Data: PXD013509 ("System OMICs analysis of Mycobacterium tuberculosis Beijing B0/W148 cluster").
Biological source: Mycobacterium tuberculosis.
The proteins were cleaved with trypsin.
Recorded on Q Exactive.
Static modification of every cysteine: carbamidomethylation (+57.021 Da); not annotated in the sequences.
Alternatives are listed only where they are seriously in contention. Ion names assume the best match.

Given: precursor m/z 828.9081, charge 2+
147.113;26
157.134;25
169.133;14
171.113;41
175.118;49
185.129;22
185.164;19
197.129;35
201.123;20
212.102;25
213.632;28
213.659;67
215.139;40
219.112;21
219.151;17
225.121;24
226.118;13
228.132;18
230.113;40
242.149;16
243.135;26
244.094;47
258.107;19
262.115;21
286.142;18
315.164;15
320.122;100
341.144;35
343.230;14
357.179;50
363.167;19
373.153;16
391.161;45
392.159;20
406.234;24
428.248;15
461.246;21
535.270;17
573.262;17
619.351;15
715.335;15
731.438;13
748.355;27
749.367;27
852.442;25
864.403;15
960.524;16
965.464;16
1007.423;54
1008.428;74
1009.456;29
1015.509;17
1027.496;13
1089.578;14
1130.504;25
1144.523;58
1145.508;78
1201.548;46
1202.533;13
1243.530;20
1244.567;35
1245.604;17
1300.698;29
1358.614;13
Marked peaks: 147.113 (y1 +K), 406.234 (y4 +TSA), 535.270 (y5 +E), 852.442 (y8 +GFI), 1015.509 (y9 +Y), 171.113 (b2 +LG), 242.149 (b3 +A), 357.179 (b4 +D), 1009.456 (b10), 201.123 (y2-NH3)
Top hit: LGADVADYGFIETSAK (90%)
Theoretical neutral mass: 1655.8043 Da | Protein: Translation initiation factor IF-3 (infC, P9WKJ9) | Position in protein: 140-155 | Neutral mass: 1655.802 Da